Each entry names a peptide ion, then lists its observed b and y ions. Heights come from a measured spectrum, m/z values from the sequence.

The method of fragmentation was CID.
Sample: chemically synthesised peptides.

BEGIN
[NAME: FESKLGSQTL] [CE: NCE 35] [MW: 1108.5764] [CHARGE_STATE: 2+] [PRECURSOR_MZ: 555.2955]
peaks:
233.150 <1100> (y2)
277.118 <4199> (b2)
361.208 <200> (y3)
364.150 <600> (b3)
373.724 <300> (y7²⁺)
439.224 <300> (b8²⁺)
448.240 <500> (y4)
481.761 <1200> (y9²⁺)
489.748 <2500> (b9²⁺)
492.245 <700> (b4)
505.262 <600> (y5)
605.329 <900> (b5)
618.346 <1000> (y6)
662.351 <1200> (b6)
746.441 <700> (y7)
749.383 <500> (b7)
833.473 <9999> (y8)
877.441 <1700> (b8)
962.515 <300> (y9)
978.489 <500> (b9)
END

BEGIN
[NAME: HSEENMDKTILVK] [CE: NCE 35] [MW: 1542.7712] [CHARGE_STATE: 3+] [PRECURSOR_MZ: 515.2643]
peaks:
147.113 <526> (y1)
225.098 <1316> (b2)
242.095 <263> (b4²⁺)
246.181 <1053> (y2)
351.250 <2368> (y6²⁺)
354.141 <263> (b3)
359.265 <789> (y3)
408.763 <1053> (y7²⁺)
422.151 <263> (b7²⁺)
472.349 <1842> (y4)
474.283 <1053> (y8²⁺)
483.183 <3947> (b4)
486.198 <1053> (b8²⁺)
531.305 <3156> (y9²⁺)
536.722 <526> (b9²⁺)
573.397 <3947> (y5)
593.264 <1316> (b10²⁺)
595.826 <789> (y10²⁺)
597.226 <2895> (b5)
649.806 <2106> (b11²⁺)
660.347 <3684> (y11²⁺)
699.340 <2632> (b12²⁺)
701.492 <1578> (y6)
703.863 <9999> (y12²⁺)
728.267 <1578> (b6)
816.519 <1842> (y7)
843.294 <3156> (b7)
971.389 <526> (b8)
END

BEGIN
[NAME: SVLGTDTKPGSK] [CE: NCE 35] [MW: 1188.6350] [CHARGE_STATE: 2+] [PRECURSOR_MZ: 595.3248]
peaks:
187.108 <700> (b2)
291.166 <100> (y3)
300.192 <500> (b3)
309.184 <100> (y6²⁺)
357.213 <400> (b4)
388.219 <3798> (y4)
417.222 <800> (y8²⁺)
445.733 <2300> (y9²⁺)
458.261 <300> (b5)
478.756 <200> (b10²⁺)
502.275 <9999> (y10²⁺)
516.314 <600> (y5)
551.809 <400> (y11²⁺)
573.288 <1400> (b6)
617.362 <3999> (y6)
674.336 <500> (b7)
732.389 <1899> (y7)
802.430 <800> (b8)
833.436 <1500> (y8)
890.458 <5000> (y9)
1003.542 <2199> (y10)
1043.537 <400> (b11)
END

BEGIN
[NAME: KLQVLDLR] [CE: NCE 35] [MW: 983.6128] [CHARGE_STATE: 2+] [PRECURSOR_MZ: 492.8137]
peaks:
175.119 <300> (y1)
242.186 <300> (b2)
288.203 <9599> (y2)
370.245 <100> (b3)
403.230 <300> (y3)
469.313 <200> (b4)
516.314 <400> (y4)
582.397 <200> (b5)
615.382 <900> (y5)
697.424 <9999> (b6)
743.441 <1700> (y6)
856.525 <1800> (y7)
END

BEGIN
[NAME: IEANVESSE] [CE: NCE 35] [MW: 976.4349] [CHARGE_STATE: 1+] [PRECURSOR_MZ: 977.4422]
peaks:
314.171 <200> (b3)
428.214 <900> (b4)
451.167 <1000> (y4)
527.282 <7201> (b5)
550.235 <1899> (y5)
656.325 <9999> (b6)
664.278 <1800> (y6)
735.316 <5000> (y7)
743.357 <4399> (b7)
830.389 <7797> (b8)
864.358 <400> (y8)
END

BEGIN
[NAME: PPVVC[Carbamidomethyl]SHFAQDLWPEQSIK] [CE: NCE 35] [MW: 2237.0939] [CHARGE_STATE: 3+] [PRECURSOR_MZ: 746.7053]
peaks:
260.197 <600> (y2)
294.181 <400> (b3)
302.669 <100> (y5²⁺)
347.229 <300> (y3)
351.195 <300> (y6²⁺)
389.189 <600> (b7²⁺)
393.250 <600> (b4)
444.235 <300> (y7²⁺)
462.723 <700> (b8²⁺)
475.287 <600> (y4)
498.242 <1500> (b9²⁺)
500.777 <200> (y8²⁺)
553.280 <500> (b5)
558.290 <500> (y9²⁺)
562.271 <2099> (b10²⁺)
604.330 <700> (y5)
619.785 <9999> (b11²⁺)
622.320 <500> (y10²⁺)
640.312 <600> (b6)
657.838 <500> (y11²⁺)
676.327 <3401> (b12²⁺)
701.383 <8598> (y6)
731.372 <2300> (y12²⁺)
769.366 <2400> (b13²⁺)
777.371 <1600> (b7)
799.902 <300> (y13²⁺)
817.893 <500> (b14²⁺)
843.418 <500> (y14²⁺)
882.414 <600> (b15²⁺)
887.462 <4599> (y7)
923.433 <300> (y15²⁺)
924.440 <500> (b8)
946.443 <400> (b16²⁺)
972.967 <1600> (y16²⁺)
989.959 <500> (b17²⁺)
995.477 <800> (b9)
1000.546 <1600> (y8)
1022.501 <400> (y17²⁺)
1046.501 <300> (b18²⁺)
1071.028 <500> (y18²⁺)
1115.573 <1300> (y9)
1123.535 <500> (b10)
1238.562 <300> (b11)
1243.632 <500> (y10)
1314.669 <600> (y11)
1351.646 <300> (b12)
1461.737 <100> (y12)
1537.726 <200> (b13)
1598.796 <100> (y13)
END

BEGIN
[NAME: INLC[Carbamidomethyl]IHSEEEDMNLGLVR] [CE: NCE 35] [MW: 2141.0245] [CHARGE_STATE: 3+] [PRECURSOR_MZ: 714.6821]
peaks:
228.134 <700> (b2)
274.187 <600> (y2)
336.214 <100> (y6²⁺)
341.218 <800> (b3)
376.200 <200> (b6²⁺)
387.271 <900> (y3)
401.734 <300> (y7²⁺)
444.293 <5898> (y4)
459.247 <300> (y8²⁺)
484.237 <600> (b8²⁺)
501.249 <400> (b4)
523.769 <300> (y9²⁺)
548.758 <600> (b9²⁺)
557.377 <2700> (y5)
588.290 <500> (y10²⁺)
613.280 <1500> (b10²⁺)
614.333 <1700> (b5)
652.811 <700> (y11²⁺)
670.793 <3300> (b11²⁺)
671.420 <5698> (y6)
696.327 <7997> (y12²⁺)
736.313 <1500> (b12²⁺)
751.392 <1400> (b6)
764.857 <800> (y13²⁺)
793.335 <3401> (b13²⁺)
802.460 <1400> (y7)
821.399 <1200> (y14²⁺)
838.424 <200> (b7)
849.877 <6000> (b14²⁺)
878.387 <1200> (b15²⁺)
901.414 <3798> (y15²⁺)
917.487 <1200> (y8)
934.930 <700> (b16²⁺)
957.956 <9999> (y16²⁺)
967.467 <900> (b8)
984.464 <1800> (b17²⁺)
1014.977 <4199> (y17²⁺)
1046.530 <700> (y9)
1096.509 <400> (b9)
1175.573 <200> (y10)
1225.552 <400> (b10)
1340.579 <400> (b11)
1391.647 <100> (y12)
END

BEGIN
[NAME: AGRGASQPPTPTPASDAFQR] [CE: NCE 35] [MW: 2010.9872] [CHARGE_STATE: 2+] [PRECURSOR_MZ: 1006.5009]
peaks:
450.246 <100> (y3)
500.258 <300> (b6)
521.283 <6000> (y4)
628.316 <2099> (b7)
636.310 <200> (y5)
692.846 <1000> (y13²⁺)
723.342 <200> (y6)
725.369 <200> (b8)
781.882 <100> (b17²⁺)
864.421 <400> (y17²⁺)
891.432 <1100> (y8)
919.445 <100> (b19²⁺)
923.469 <900> (b10)
942.472 <700> (y18²⁺)
970.982 <200> (y19²⁺)
992.480 <200> (y9)
1089.532 <1300> (y10)
1121.570 <700> (b12)
1190.580 <400> (y11)
1287.633 <600> (y12)
1289.660 <400> (b14)
1376.692 <200> (b15)
1384.686 <5297> (y13)
1491.719 <9999> (b16)
1562.756 <300> (b17)
1599.776 <200> (y15)
1670.813 <200> (y16)
1709.824 <400> (b18)
1727.835 <700> (y17)
1837.883 <800> (b19)
END

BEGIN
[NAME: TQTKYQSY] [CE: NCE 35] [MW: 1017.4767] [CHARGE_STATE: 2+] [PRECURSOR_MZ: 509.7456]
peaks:
182.081 <1897> (y1)
230.114 <4311> (b2)
269.113 <2759> (y2)
331.161 <690> (b3)
397.172 <172> (y3)
419.209 <3276> (b7²⁺)
459.256 <690> (b4)
560.235 <517> (y4)
622.320 <345> (b5)
688.330 <1207> (y5)
750.378 <3103> (b6)
789.378 <9999> (y6)
837.410 <2413> (b7)
END

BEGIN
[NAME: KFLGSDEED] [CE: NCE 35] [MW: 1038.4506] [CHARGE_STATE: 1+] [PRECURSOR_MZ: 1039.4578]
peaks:
389.255 <900> (b3)
392.130 <200> (y3)
446.276 <400> (b4)
507.157 <200> (y4)
533.308 <800> (b5)
594.189 <400> (y5)
648.335 <5497> (b6)
651.210 <1100> (y6)
764.294 <4699> (y7)
777.378 <3999> (b7)
906.420 <9999> (b8)
911.363 <5297> (y8)
END

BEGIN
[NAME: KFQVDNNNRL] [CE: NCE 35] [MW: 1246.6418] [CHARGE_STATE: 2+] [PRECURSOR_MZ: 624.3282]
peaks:
276.171 <4057> (b2)
288.203 <435> (y2)
373.183 <290> (y6²⁺)
402.246 <870> (y3)
404.229 <1449> (b3)
486.746 <290> (y8²⁺)
503.298 <2610> (b4)
516.289 <1305> (y4)
558.781 <5073> (b9²⁺)
560.281 <2174> (y9²⁺)
618.325 <2898> (b5)
630.332 <8261> (y5)
732.367 <290> (b6)
745.359 <8842> (y6)
844.427 <9853> (y7)
846.410 <580> (b7)
960.453 <145> (b8)
972.486 <8983> (y8)
1119.554 <9999> (y9)
END